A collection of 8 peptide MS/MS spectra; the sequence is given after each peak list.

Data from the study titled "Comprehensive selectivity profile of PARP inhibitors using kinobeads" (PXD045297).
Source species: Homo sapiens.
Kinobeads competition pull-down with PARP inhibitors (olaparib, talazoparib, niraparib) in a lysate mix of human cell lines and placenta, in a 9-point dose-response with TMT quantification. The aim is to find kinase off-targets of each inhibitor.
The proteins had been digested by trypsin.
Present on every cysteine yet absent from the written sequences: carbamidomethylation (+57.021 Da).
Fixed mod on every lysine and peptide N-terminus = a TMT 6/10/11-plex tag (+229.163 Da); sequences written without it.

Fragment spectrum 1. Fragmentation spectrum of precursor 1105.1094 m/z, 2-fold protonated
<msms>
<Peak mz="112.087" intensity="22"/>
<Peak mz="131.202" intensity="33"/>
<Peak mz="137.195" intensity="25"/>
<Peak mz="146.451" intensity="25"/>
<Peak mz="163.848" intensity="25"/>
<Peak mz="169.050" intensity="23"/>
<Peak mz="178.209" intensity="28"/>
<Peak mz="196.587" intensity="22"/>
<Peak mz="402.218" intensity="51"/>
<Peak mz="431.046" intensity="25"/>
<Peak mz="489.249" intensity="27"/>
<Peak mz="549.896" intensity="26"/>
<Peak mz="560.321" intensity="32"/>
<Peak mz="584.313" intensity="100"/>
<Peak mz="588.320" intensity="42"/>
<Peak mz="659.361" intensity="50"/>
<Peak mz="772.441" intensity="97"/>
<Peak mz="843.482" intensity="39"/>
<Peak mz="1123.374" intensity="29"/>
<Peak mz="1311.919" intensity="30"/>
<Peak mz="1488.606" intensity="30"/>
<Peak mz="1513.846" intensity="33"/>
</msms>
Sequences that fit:
1) GDSVALAVQNQLSIPQSPR, 0.90
Modified residues: only the fixed ones; Molecular formula: C92[13C]4H162N27[15N]O31; Organism: Homo sapiens
What each peak is:
y5: 584.313
b2: 402.218
b3: 489.249
b4: 588.320
b5: 659.361
b6: 772.441
b7: 843.482
a4: 560.321
immonium R-NH3: 112.087

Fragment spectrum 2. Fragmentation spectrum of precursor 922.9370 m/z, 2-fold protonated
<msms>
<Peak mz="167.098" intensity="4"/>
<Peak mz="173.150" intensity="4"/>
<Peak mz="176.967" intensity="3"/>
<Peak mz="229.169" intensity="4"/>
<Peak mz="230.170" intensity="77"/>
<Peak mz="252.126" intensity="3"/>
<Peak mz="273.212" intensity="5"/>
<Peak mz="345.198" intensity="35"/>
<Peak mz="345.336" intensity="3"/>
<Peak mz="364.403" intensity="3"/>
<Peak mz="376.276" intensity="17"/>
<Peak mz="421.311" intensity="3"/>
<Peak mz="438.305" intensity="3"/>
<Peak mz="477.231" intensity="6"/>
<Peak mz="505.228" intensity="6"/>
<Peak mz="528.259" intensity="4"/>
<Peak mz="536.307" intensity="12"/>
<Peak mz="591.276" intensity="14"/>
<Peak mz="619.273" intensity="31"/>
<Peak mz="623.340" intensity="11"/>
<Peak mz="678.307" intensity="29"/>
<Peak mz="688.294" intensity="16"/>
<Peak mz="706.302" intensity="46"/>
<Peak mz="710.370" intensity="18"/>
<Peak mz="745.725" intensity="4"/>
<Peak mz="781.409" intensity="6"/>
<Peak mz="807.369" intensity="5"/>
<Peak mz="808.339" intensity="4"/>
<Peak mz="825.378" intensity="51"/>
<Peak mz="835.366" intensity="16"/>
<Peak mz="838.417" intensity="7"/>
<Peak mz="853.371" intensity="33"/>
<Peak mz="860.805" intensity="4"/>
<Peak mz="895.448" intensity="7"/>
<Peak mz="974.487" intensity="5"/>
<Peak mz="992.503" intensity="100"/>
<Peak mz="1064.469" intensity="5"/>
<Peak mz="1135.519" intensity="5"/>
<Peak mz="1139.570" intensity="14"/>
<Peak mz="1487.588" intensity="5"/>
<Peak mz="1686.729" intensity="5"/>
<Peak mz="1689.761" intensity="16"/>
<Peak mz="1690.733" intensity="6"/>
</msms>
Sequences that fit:
1) DCNSFPGGASSCK, 0.99
Modified residues: only the fixed ones; Molecular formula: C70[13C]8H123N19[15N]2O26S2; Organism: Homo sapiens
What each peak is:
y1: 376.276
y2: 536.307
y3: 623.340
y4: 710.370
y5: 781.409
y7: 895.448
y8: 992.503
y9: 1139.570
b1: 345.198
b2: 505.228
b3: 619.273
b4: 706.302
b5: 853.371
b8: 1064.469
y8-H2O: 974.487
b4-H2O: 688.294
b5-H2O: 835.366
a2: 477.231
a3: 591.276
a4: 678.307
a5: 825.378
intact tag: 230.170

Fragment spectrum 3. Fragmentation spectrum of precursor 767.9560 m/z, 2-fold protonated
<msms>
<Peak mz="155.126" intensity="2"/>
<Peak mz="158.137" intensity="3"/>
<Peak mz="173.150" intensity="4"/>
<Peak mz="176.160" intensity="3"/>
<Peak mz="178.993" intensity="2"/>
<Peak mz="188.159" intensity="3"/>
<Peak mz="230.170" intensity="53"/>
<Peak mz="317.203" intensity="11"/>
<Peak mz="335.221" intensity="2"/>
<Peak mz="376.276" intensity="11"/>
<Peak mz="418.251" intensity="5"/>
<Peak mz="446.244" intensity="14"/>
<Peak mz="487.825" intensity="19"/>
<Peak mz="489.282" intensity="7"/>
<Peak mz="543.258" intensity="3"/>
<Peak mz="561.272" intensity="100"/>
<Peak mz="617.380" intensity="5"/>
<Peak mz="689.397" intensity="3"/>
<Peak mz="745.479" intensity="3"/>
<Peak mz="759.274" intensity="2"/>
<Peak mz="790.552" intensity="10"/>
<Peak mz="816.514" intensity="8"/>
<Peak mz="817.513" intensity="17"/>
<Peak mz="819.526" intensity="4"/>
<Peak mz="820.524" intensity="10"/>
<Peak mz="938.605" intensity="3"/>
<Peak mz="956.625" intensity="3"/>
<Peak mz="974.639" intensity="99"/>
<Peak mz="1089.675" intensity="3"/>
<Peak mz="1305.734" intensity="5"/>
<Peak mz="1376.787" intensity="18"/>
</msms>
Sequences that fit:
1) SEDPSGKK, 0.98
Modified residues: only the fixed ones; Molecular formula: C58[13C]12H118N13[15N]3O21; Organism: Homo sapiens
What each peak is:
y1: 376.276
y3: 790.552
y5: 974.639
y5²⁺: 487.825
y6: 1089.675
b1: 317.203
b2: 446.244
b3: 561.272
y5-H2O: 956.625
b3-H2O: 543.258
a2: 418.251
intact tag: 230.170

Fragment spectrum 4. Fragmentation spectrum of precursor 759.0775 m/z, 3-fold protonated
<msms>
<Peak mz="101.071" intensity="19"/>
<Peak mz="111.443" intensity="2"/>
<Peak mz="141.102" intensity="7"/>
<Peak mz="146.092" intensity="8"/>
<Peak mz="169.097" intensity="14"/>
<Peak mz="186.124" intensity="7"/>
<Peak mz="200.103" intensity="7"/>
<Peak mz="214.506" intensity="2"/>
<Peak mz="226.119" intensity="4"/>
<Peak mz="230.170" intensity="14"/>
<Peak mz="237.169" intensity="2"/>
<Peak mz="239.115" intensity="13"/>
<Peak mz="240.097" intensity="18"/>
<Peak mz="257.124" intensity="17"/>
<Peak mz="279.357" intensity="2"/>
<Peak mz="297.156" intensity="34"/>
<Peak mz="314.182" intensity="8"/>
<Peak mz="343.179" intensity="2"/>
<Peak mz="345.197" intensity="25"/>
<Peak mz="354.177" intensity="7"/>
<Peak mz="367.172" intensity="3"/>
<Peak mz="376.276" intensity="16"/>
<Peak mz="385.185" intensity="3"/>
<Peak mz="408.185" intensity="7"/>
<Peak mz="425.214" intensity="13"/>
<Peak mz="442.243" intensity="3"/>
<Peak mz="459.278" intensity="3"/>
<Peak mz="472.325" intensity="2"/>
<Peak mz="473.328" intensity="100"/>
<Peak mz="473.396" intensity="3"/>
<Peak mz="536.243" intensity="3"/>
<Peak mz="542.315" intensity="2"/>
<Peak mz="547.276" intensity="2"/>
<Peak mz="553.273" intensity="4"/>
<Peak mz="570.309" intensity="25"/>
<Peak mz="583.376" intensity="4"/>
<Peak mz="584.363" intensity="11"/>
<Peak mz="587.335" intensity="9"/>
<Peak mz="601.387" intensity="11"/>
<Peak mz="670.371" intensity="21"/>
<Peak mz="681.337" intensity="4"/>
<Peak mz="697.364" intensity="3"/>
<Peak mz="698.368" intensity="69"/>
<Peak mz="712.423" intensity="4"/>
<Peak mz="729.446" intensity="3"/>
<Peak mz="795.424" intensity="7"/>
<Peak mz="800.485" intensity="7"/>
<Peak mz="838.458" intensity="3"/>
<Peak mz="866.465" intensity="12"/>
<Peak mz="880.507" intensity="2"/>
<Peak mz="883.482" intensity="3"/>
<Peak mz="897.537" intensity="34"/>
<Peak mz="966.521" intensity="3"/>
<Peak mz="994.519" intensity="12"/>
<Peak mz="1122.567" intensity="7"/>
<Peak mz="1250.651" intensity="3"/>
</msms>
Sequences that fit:
1) DPQQPAQQQQPAQQPK, 0.99
Modified residues: only the fixed ones; Molecular formula: C92[13C]8H161N27[15N]2O31; Organism: Homo sapiens
What each peak is:
y1: 376.276
y2: 473.328
y2²⁺: 237.169
y3: 601.387
y4: 729.446
y5: 800.485
y6: 897.537
b1: 345.197
b3: 570.309
b4: 698.368
b5: 795.424
b6: 866.465
b7: 994.519
b8: 1122.567
y3-H2O: 583.376
y3-NH3: 584.363
y4-NH3: 712.423
y6-NH3: 880.507
b4-NH3: 681.337
a3: 542.315
a4: 670.371
a6: 838.458
a7: 966.521
internal PA-CO: 141.102
internal PA: 169.097
internal AQ: 200.103
internal PQ: 226.119
internal QQ: 257.124
internal QPA: 297.156
internal PQQ: 354.177
internal QQQ: 385.185
internal QQPA: 425.214
internal PAQQQ: 553.273
immonium Q: 101.071
intact tag: 230.170

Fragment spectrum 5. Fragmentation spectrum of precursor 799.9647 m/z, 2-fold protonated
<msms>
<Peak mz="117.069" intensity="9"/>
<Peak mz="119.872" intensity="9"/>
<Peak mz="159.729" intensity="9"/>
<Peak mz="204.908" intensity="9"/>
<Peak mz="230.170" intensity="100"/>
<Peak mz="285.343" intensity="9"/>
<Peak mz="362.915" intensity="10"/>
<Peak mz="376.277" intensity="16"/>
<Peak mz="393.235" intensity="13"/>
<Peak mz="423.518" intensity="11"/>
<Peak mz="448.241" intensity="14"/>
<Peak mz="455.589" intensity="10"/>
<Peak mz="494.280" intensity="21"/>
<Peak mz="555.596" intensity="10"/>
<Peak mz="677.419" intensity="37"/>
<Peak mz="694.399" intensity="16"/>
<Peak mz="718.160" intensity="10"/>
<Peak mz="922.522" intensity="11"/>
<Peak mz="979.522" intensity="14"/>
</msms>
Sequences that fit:
1) YTVTVEGMIK, 0.99
Modified residues: only the fixed ones; Molecular formula: C67[13C]8H125N13[15N]2O20S; Organism: Homo sapiens
What each peak is:
y1: 376.277
y4: 677.419
b1: 393.235
b2: 494.280
b4: 694.399
b6: 922.522
b7: 979.522
intact tag: 230.170

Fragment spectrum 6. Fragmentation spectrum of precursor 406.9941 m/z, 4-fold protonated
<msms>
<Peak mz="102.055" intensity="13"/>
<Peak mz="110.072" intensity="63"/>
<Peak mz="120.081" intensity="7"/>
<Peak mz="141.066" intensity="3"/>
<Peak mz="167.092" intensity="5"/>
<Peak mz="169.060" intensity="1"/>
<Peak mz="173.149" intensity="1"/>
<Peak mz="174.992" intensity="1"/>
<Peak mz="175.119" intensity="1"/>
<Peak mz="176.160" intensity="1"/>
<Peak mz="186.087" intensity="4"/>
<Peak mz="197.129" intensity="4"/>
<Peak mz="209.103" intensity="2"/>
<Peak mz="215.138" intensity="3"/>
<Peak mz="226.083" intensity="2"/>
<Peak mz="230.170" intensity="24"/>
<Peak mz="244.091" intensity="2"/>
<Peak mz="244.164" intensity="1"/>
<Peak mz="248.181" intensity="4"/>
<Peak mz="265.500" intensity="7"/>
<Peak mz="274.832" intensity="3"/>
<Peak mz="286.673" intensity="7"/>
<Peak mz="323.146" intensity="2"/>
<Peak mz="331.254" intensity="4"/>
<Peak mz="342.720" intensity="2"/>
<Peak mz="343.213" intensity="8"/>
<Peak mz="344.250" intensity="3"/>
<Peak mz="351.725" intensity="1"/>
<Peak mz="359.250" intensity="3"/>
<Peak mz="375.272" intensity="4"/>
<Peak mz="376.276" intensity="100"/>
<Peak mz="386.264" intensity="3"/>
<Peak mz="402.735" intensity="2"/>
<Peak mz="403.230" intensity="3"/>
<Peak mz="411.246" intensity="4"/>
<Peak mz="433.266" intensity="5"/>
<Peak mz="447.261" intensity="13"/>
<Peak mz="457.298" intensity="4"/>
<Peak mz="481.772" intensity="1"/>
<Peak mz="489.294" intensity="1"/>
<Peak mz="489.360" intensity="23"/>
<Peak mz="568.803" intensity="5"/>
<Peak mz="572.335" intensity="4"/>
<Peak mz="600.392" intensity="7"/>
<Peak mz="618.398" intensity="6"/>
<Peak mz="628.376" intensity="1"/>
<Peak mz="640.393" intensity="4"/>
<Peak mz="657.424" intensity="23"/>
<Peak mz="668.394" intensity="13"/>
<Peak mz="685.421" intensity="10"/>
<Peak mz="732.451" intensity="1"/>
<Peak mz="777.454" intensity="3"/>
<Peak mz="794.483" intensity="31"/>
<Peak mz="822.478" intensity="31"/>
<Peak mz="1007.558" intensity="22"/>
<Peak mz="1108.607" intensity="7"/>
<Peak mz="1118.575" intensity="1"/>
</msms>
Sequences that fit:
1) REGIHANEIK, 0.99
Modified residues: only the fixed ones; Molecular formula: C65[13C]8H123N19[15N]2O20; Organism: Homo sapiens
What each peak is:
y1: 376.276
y2: 489.360
y3: 618.398
y4: 732.451
b3: 572.335
b3²⁺: 286.673
b4: 685.421
b4²⁺: 343.213
b5: 822.478
b5³⁺: 274.832
b6²⁺: 447.261
b7: 1007.558
b8²⁺: 568.803
y1-NH3: 359.250
y3-H2O: 600.392
b4-NH3: 668.394
b5-NH3²⁺: 403.230
a4: 657.424
a5: 794.483
parent-NH3⁴⁺: 402.735
internal AN: 186.087
internal HA: 209.103
internal NE-H2O: 226.083
internal NE: 244.091
internal HAN: 323.146
immonium E: 102.055
immonium H: 110.072
intact tag: 230.170

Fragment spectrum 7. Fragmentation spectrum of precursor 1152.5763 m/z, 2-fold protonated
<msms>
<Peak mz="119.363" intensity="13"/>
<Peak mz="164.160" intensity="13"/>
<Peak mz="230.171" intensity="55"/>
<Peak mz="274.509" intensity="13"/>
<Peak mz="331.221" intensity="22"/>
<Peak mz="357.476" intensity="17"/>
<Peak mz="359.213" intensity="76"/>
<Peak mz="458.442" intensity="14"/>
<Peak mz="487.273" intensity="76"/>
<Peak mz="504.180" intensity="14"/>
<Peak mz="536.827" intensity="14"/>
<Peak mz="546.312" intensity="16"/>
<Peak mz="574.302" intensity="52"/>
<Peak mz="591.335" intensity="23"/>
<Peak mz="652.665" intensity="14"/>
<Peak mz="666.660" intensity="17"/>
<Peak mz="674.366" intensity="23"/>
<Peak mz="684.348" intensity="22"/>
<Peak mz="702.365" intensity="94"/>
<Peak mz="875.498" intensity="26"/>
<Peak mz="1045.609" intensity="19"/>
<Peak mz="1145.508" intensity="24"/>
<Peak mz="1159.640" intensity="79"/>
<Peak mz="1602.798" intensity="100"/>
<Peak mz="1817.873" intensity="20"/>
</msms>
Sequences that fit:
1) EQSQPCADNAVLSSGLTAAR, 0.90
Modified residues: only the fixed ones; Molecular formula: C91[13C]4H159N28[15N]O35S; Organism: Homo sapiens
What each peak is:
y9: 875.498
y11: 1045.609
y12: 1159.640
y16: 1602.798
y18: 1817.873
b1: 359.213
b2: 487.273
b3: 574.302
b4: 702.365
b8: 1145.508
b4-H2O: 684.348
a1: 331.221
a3: 546.312
a4: 674.366
intact tag: 230.171

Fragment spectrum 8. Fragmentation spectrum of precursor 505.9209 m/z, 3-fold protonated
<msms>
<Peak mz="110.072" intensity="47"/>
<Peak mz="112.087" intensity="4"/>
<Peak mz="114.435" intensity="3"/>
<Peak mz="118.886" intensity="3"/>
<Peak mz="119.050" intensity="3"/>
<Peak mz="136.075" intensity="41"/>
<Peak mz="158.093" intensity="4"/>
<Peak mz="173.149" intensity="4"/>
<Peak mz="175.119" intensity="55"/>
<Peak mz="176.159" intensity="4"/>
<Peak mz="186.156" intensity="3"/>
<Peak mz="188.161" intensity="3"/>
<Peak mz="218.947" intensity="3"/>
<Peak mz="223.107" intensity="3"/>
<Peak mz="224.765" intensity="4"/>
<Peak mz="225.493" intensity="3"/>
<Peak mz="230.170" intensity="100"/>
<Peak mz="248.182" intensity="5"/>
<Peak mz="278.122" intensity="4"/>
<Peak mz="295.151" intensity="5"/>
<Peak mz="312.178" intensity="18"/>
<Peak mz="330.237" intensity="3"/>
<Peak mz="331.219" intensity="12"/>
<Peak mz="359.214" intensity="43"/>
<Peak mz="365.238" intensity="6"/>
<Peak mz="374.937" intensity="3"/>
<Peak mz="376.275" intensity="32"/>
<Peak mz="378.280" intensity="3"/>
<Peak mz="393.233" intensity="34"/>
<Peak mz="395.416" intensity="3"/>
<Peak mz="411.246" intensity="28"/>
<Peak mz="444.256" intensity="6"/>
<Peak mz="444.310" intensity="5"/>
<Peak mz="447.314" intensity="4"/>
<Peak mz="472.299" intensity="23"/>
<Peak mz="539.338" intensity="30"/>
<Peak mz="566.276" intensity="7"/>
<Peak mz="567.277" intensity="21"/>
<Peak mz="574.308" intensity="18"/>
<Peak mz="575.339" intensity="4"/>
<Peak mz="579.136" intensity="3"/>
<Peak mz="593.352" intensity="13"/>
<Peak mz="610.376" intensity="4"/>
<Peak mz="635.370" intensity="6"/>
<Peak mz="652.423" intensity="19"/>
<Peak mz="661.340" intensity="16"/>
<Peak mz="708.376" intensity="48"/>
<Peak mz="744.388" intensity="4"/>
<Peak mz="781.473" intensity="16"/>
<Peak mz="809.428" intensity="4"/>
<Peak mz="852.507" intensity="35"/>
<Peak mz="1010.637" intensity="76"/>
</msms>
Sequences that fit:
1) YLSDM[+15.9949]SYVHR, 0.99
Modified residues: oxidation on M5; Molecular formula: C64[13C]4H103N16[15N]O20S; Organism: Homo sapiens
What each peak is:
y1: 175.119
y2: 312.178
y3: 411.246
y4: 574.308
y5: 661.340
b1: 393.233
b3: 593.352
b4: 708.376
y1-NH3: 158.093
y2-NH3: 295.151
b3-H2O: 575.339
a1: 365.238
immonium H: 110.072
immonium R-NH3: 112.087
immonium Y: 136.075
intact tag: 230.170